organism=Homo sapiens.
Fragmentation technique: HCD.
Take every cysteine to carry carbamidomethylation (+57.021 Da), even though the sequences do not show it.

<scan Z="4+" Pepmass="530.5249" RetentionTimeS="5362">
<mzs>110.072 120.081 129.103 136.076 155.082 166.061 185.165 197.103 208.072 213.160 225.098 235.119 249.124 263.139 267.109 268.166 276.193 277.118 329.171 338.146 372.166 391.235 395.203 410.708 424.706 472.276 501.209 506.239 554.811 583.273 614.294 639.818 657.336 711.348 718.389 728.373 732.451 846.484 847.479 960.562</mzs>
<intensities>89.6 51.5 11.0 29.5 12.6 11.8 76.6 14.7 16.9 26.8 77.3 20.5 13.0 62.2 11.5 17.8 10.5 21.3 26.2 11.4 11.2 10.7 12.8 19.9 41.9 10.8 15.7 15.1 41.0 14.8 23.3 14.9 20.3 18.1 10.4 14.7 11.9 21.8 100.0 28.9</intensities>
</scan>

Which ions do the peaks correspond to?
263.139 [y2]; 391.235 [y3]; 657.336 [y5]; 329.171 [y5 2+]; 728.373 [y6]; 554.811 [y10 2+]; 225.098 [b2]; 372.166 [b3]; 501.209 [b4]; 614.294 [b5]; 711.348 [b6]; 424.706 [b7 2+]; 506.239 [b8 2+]; 583.273 [b10 2+]; 639.818 [b11 2+]; 197.103 [a2]; 155.082 [int. PG]; 235.119 [int. PH]; 249.124 [int. FE-CO]; 267.109 [int. HQ(deam)]; 268.166 [int. PGL]; 277.118 [int. FE]; 338.146 [int. AHQ(deam)]; 395.203 [int. HQ(deam)K]; 110.072 [Imm-H]; 120.081 [Imm-F]; 136.076 [Imm-Y]

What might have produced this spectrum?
{"SHFELPHYPGLLAHQ(deam)KPF": "secure"}